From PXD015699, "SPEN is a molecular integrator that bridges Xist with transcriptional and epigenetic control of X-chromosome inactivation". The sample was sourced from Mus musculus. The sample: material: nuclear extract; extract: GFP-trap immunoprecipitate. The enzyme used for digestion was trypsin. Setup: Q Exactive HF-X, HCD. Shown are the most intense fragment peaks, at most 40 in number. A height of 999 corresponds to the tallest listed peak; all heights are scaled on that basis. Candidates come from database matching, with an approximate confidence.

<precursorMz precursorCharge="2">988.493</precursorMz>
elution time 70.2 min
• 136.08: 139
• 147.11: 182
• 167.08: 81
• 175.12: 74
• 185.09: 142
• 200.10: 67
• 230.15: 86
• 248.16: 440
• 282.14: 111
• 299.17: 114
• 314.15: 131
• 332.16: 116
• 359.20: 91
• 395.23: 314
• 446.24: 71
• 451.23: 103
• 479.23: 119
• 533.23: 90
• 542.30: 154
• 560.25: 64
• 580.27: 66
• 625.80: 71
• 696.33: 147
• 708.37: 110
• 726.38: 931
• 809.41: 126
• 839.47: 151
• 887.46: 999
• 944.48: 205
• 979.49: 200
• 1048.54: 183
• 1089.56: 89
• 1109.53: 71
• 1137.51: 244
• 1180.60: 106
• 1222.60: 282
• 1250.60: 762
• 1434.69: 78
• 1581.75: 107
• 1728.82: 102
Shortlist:
* SDSRSPGSISYLPSFFTK - 99%
PTMs: none | Elemental formula: C89H134N22O29 | Theoretical neutral mass: 1974.9687 Da | Intensity explained: 82% | Bond coverage: 9 of 17 | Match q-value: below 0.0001 | Measured neutral mass: 1974.971 Da
Fragment ions:
136.08 → imm(Y)
147.11 → y1
167.08 → internal SP-H2O
185.09 → internal SP
230.15 → y2-H2O
248.16 → y2
314.15 → internal PSF-H2O
332.16 → internal PSF
395.23 → y3
479.23 → internal PSFF
533.23 → b5
542.30 → y4
560.25 → b11-H2O 2+
580.27 → internal PSFFT
625.80 → b12 2+
708.37 → y6-H2O
726.38 → y6
839.47 → y7
887.46 → y16 2+
979.49 → prec-H2O 2+
1089.56 → y9
1109.53 → a11
1137.51 → b11
1222.60 → a12
1250.60 → b12
1434.69 → b14
1581.75 → b15
1728.82 → b16